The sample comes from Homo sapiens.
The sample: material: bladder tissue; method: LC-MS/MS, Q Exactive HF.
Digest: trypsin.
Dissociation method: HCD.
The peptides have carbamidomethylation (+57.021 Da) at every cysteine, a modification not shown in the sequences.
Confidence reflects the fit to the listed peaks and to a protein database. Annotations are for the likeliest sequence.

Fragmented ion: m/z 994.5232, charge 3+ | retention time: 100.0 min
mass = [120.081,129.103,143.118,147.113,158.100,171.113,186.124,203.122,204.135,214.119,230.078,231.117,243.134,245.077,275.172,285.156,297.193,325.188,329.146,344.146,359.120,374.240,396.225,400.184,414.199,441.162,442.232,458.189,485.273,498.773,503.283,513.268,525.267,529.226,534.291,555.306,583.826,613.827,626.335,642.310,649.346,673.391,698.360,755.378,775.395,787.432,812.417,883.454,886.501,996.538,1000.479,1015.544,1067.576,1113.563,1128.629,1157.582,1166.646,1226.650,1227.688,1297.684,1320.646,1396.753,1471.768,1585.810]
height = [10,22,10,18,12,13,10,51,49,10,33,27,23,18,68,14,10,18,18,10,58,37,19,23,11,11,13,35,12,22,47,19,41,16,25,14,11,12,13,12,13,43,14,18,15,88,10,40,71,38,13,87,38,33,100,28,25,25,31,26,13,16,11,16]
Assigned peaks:
y1 +K	147.113
y2 +G	204.135
y3 +A	275.172
y4 +V	374.240
y5 +E	503.283
y7 +GI	673.391
y8 +N	787.432
y9 +V	886.501
y10 +E	1015.544
y11 +L	1128.629
y12 +V	1227.688
y14 +DE	1471.768
y15 +N	1585.810
b2 +MV	231.117
b7	626.335
b8 +E	755.378
b11 +STG	1000.479
b12 +L	1113.563
b13 +L	1226.650
b14 +A	1297.684
b15 +V	1396.753
y1-H2O	129.103
y2-H2O	186.124
y5-H2O	485.273
a2	203.122
GL-CO internal	143.118
GL internal	171.113
VN internal	214.119
ND internal	230.078
LE internal	243.134
DE internal	245.077
AVN internal	285.156
PGGL internal	325.188
VND internal	329.146
DEV internal	344.146
NDE internal	359.120
PGGLA internal	396.225
AVND internal	400.184
NGIE internal	414.199
VNDE internal	458.189
PGGLAE internal	525.267
Putative peptide: MVPGGLAESTGLLAVNDEVLEVNGIEVAGK
Reliability: 99%
Mods: none | Backbone bonds with an ion: 20 of 29 | Organism: Homo sapiens | Neutral mass: 2980.548 Da